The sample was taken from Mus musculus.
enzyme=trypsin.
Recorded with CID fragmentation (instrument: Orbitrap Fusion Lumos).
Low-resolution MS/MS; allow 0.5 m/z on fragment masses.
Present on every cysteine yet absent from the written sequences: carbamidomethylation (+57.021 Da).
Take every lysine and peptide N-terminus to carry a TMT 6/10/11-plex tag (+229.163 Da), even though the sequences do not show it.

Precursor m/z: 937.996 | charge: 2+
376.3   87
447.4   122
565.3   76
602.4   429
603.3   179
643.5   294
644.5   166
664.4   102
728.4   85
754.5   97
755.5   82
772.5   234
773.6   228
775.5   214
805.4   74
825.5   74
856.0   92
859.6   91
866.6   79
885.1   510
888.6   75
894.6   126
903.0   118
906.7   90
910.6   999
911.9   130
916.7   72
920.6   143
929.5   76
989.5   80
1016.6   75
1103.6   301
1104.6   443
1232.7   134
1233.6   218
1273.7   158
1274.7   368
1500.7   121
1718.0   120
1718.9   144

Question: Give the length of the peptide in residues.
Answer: 13 residues.

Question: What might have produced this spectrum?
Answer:
1. GLSDWAEDEPVAK (prob. 0.99)

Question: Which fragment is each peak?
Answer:
y1	376.3
y2	447.4
y4	643.5
y5	772.5
y7	1016.6
y9	1273.7
b4	602.4
b6	859.6
b8	1103.6
b9	1232.7
y5-H2O	754.5
b4 iso1	603.3